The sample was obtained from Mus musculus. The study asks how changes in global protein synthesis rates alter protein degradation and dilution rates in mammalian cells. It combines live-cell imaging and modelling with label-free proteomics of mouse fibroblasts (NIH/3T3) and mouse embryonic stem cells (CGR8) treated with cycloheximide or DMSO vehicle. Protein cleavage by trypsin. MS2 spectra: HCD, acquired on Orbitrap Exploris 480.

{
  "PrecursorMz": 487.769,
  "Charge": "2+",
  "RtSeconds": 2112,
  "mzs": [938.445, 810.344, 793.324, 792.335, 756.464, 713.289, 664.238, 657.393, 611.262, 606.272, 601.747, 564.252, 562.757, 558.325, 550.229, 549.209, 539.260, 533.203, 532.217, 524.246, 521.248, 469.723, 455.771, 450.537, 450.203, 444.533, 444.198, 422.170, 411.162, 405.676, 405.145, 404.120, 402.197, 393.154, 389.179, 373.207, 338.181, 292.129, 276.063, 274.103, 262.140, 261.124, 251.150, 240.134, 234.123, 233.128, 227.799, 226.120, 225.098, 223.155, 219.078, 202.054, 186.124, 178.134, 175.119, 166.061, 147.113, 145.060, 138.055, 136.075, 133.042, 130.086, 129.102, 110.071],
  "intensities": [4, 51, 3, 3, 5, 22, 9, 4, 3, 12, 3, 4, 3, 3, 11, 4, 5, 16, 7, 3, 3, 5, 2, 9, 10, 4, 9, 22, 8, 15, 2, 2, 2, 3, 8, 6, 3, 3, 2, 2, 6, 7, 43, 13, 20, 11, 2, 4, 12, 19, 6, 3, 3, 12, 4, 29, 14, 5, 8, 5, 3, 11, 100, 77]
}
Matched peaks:
m/z 129.102: y1-H2O
m/z 130.086: y1-NH3
m/z 147.113: y1
m/z 219.078: b2
m/z 373.207: y3
m/z 455.771: p-CH4SO^2+
m/z 558.325: y5
m/z 657.393: y6
m/z 756.464: y7
Rank 1: AM[+15.9949]VVGKPEK (confidence 0.90)
Mods: oxidation on M2
Backbone bonds with an ion: 5 of 8
Order taken from the database: A1-M2, G5-K6, P7-E8
Likely co-fragmented peptide: LHSGEKPYQC[+57.0215]DK, 3+, precursor 487.90. Ions: b2 251.150, y2 262.140, b3 338.181, y3 422.170, b5 524.246, y4 550.229, y5 713.289, y6 810.344, y7 938.445